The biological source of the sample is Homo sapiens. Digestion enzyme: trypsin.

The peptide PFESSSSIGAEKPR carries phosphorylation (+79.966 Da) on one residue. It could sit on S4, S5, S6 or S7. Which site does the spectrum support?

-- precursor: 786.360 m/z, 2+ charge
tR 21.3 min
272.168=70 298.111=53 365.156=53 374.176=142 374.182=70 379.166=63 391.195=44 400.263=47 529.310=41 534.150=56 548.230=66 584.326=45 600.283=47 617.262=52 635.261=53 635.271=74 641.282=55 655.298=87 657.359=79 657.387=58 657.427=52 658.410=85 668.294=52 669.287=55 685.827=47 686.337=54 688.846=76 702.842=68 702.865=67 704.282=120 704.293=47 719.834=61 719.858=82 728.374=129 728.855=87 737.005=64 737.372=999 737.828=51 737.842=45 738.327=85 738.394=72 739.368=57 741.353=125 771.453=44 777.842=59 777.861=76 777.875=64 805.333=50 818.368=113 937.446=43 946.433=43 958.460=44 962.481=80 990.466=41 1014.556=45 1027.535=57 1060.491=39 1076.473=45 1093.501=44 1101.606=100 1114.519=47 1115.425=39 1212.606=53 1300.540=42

b6 at 635.271 and y8 at 937.446 can be matched with the modification on S7, but not with it on S6. Judged by b5 at 548.230, b6 at 635.271 and y8 at 937.446, the fit is to S7 and not to S5. b5 at 548.230, b6 at 635.271 and y8 at 937.446: consistent with S7, not with S4. So it is S7: PFESSSS(+79.97)IGAEKPR.

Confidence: 0.98
What each peak is: 272.168 = y2 | 400.263 = y3 | 529.310 = y4 | 657.359 = y6 | 937.446 = y8 | 737.828 = y13++ | 374.176 = b3 | 548.230 = b5 | 635.271 = b6 | 1300.540 = b12 | 1093.501 = y10-H2O | 655.298 = y12-H2O++ | 688.846 = y13-H3PO4++ | 617.262 = b6-H2O | 704.293 = b7-H3PO4 | 737.372 = p-H3PO4++ | 777.842 = p-NH3++ | 738.327 = y13++ isotope